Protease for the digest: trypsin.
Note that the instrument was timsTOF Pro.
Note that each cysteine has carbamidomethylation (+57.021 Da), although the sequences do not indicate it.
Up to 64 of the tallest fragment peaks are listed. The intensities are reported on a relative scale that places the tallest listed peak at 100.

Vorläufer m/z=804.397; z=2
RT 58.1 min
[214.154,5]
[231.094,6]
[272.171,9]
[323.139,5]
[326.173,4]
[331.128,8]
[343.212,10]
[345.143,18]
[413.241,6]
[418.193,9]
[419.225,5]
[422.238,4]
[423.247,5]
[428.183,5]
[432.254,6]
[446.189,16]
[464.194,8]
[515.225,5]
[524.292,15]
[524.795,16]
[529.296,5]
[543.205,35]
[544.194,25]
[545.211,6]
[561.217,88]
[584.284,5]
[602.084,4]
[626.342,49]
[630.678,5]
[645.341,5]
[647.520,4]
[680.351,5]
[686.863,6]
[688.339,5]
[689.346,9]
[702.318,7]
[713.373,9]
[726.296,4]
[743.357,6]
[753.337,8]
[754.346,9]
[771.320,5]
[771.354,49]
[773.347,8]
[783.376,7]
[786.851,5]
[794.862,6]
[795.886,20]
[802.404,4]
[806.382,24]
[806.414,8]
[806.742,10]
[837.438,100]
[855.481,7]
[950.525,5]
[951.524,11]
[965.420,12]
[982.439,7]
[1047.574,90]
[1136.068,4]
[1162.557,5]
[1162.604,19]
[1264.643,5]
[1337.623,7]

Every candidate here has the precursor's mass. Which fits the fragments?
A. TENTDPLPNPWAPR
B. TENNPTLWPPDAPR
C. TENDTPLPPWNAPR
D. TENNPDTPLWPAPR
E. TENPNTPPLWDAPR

A, that is, TENTDPLPNPWAPR.

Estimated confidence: 99%
Ions assigned: 231.09 (b2) | 272.17 (y2) | 326.17 (DPL internal) | 331.13 (NTD internal) | 343.21 (y3) | 345.14 (b3) | 418.19 (a4) | 419.23 (y7++) | 422.24 (PLPN internal) | 428.18 (b4-H2O) | 446.19 (b4) | 524.29 (y9++) | 524.80 (y9++ 13C) | 529.30 (y4) | 543.21 (b5-H2O) | 544.19 (b5-NH3) | 561.22 (b5) | 626.34 (y5) | 680.35 (y12-H2O++) | 689.35 (y12++) | 743.36 (a7) | 753.34 (b7-H2O) | 771.35 (b7) | 795.89 (precursor-NH3++) | 837.44 (y7) | 950.53 (y8) | 965.42 (b9-NH3) | 982.44 (b9) | 1047.57 (y9) | 1162.60 (y10)